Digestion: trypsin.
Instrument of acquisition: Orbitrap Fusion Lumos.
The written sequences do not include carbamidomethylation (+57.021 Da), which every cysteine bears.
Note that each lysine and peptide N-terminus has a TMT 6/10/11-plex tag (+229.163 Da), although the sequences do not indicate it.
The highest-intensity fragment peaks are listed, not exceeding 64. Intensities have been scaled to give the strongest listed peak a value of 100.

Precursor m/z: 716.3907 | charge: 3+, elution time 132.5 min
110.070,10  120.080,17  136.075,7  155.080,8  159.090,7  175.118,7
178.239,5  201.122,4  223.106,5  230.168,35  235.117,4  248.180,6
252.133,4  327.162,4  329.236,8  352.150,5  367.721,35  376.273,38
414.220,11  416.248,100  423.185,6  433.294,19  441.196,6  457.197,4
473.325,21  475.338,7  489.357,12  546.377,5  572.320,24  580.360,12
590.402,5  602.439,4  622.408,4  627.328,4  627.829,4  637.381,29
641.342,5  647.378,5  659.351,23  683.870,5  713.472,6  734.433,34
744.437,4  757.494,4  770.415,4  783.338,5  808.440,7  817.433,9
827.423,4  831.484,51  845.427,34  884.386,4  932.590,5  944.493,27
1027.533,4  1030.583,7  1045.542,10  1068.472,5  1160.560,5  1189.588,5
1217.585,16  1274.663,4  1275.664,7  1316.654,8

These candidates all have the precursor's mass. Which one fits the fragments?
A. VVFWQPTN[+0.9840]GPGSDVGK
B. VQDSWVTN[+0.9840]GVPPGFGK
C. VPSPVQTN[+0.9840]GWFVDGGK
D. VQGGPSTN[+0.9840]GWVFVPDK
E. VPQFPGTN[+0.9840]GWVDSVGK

Answer: B
Matches (b and y ions) = 5 for A, 17 for B, 3 for C, 3 for D and 5 for E.

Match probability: 98%
Fragment ions: 376.273 y1, 433.294 y2, 580.360 y3, 637.381 y4, 734.433 y5, 367.721 y5 2+, 831.484 y6, 416.248 y6 2+, 329.236 b1, 572.320 b3, 659.351 b4, 845.427 b5, 944.493 b6, 1045.542 b7, 1160.560 b8, 1217.585 b9, 1316.654 b10, 641.342 b4-H2O, 827.423 b5-H2O, 1027.533 b7-H2O, 817.433 a5, 1189.588 a9, 155.080 int(PG), 201.122 int(VT), 252.133 int(PPG), 120.080 F immonium, 159.090 W immonium, 230.168 whole tag